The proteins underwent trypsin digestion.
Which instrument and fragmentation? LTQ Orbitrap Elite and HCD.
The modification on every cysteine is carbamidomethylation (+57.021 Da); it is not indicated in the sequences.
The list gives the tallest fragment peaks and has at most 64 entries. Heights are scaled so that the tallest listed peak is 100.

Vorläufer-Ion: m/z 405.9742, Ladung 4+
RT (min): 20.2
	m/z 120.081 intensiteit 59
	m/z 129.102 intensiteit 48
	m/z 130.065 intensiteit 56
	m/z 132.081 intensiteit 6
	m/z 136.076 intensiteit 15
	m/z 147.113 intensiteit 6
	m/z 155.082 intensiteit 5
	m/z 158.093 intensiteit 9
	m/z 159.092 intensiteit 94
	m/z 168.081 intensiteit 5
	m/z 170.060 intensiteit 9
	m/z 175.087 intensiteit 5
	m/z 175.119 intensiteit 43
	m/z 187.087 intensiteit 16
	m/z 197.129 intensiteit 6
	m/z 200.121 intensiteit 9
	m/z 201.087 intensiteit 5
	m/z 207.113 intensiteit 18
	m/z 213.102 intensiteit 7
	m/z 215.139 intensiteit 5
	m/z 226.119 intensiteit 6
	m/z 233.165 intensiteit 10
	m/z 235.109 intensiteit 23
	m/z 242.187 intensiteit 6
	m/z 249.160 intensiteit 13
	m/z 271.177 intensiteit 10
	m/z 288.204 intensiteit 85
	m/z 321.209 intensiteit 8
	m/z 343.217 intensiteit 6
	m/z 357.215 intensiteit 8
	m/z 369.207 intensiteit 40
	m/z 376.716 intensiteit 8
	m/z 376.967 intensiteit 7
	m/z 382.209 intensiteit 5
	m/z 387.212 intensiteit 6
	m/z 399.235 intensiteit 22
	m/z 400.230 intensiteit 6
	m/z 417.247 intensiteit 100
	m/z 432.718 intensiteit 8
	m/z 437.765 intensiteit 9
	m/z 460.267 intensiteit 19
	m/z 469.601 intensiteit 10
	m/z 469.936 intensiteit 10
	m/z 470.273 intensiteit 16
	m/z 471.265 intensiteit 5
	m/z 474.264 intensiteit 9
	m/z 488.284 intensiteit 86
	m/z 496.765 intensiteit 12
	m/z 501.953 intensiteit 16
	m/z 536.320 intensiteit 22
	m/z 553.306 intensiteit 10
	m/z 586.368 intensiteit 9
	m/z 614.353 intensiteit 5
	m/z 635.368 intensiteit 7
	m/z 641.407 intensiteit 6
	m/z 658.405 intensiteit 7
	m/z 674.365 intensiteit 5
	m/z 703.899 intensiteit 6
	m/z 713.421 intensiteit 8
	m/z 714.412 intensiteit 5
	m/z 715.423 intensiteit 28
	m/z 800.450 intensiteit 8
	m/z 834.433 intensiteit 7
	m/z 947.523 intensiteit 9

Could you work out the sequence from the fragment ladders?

Precursor record: m/z 405.9742 | charge 4+ | neutral mass 1619.868 Da.

y series read C-terminus first; origin at water plus a proton (19.018):
y1 175.119: +156.101 = R
y2 288.204: +113.085 = L/I
y3 417.247: +129.043 = E
y4 488.284: +71.037 = A
y5 674.365: +186.081 = W
MH+ minus the last y ion: 946.51 = residues left unassigned

b ions in order from the N-terminus, measured from a proton (1.007):
b2 242.187: +241.180 = perhaps K + L/I (order unknown)
b3 357.215: +115.028 = D
b5 614.353: +257.138 = perhaps E + K, or R + T (order unknown)
b6 713.421: +99.068 = V
b7 800.450: +87.029 = S
b8 947.523: +147.073 = F

Result: [241.180 Da]D[257.138 Da]VSFWAELR, incomplete where a mass is shown. Leu and Ile weigh the same, so both are written L.

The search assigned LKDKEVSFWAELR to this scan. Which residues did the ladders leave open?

LK accounts for the 241.180 gap (calc. 241.179).
KE accounts for the 257.138 gap (calc. 257.138).
The whole peptide comes to 1619.867 Da, against 1619.868 measured.

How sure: firm
Ions assigned:
* 120.081 = F immonium
* 158.093 = y1-NH3
* 159.092 = W immonium
* 175.119 = y1
* 200.121 = y3-H2O²⁺
* 201.087 = int AE
* 207.113 = int SF-CO
* 235.109 = int SF
* 242.187 = b2
* 271.177 = y2-NH3
* 288.204 = y2
* 357.215 = b3
* 399.235 = y3-H2O
* 417.247 = y3
* 470.273 = y4-H2O
* 474.264 = b8²⁺
* 488.284 = y4
* 614.353 = b5
* 674.365 = y5
* 713.421 = b6
* 800.450 = b7
* 947.523 = b8